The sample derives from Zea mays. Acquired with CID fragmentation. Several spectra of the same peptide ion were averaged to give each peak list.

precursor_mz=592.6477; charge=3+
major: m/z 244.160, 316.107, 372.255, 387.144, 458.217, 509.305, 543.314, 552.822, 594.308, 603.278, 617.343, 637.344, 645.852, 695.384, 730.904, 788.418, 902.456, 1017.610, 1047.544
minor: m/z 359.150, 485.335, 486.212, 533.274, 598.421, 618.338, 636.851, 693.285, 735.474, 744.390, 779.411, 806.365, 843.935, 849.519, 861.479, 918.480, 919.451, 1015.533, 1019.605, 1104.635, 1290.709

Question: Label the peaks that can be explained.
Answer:
y12++ 645.852
y13++ 695.384
y15++ 788.418
b3 316.107
b4 387.144
y10++ 552.822
y14++ 730.904
y9 1017.610
y9++ 509.305
y12-NH3++ 637.344
a5 458.217
y11++ 617.343
y2 244.160
y3 372.255
a4 359.150
y12-H2O++ 636.851
y4 485.335
b5 486.212
y5 598.421
y16-H2O++ 843.935
y15-H2O++ 779.411
int. PANHI 533.274
y10 1104.635
y6 735.474
y12 1290.709
y7 849.519

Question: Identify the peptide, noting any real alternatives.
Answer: AEDAVGESPANHILKPK, almost certain